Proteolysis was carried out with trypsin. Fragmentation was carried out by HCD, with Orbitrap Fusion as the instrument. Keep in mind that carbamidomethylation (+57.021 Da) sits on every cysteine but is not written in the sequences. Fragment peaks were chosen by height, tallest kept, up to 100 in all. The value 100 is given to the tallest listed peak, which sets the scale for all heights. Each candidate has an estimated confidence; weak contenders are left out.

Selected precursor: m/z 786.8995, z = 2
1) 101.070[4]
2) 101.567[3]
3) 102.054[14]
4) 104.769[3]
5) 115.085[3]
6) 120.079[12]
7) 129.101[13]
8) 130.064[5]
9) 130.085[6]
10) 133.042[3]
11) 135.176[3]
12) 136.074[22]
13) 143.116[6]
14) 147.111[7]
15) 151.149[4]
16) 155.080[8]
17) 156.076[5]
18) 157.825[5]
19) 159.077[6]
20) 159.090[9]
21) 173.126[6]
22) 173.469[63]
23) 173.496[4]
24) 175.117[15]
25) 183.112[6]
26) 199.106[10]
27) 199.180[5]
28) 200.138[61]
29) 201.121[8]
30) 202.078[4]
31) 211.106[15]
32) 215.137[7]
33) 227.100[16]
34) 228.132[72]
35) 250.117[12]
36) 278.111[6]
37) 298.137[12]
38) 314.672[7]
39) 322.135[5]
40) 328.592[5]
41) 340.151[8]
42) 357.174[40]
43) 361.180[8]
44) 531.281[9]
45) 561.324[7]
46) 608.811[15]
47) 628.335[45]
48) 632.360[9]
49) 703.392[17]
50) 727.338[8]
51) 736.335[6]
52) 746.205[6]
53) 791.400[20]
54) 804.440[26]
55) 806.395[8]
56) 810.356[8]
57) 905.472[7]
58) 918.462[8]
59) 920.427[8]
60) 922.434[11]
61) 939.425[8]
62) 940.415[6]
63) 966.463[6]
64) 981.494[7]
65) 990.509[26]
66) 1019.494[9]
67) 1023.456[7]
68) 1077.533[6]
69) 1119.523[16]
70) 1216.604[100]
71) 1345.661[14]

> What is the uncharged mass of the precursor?
The m/z less the proton mass (1.00728), all multiplied by 2, is 1571.784 Da.

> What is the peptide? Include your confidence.
NLEPEWTAAATEIK
Certainty: 99%

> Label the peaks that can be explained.
y11 1216.604 | b2 228.132 | a2 200.138 | b3 357.174 | y9 990.509 | y8 804.440 | y7 703.392 | int EP 227.100 | y11++ 608.811 | b2-NH3 211.106 | y12 1345.661 | imm. E 102.054 | y1-H2O 129.101 | int EP-CO 199.106 | y6 632.360 | imm. W 159.090 | b3-NH3 340.151 | y1 147.111 | y5 561.324 | y1-NH3 130.085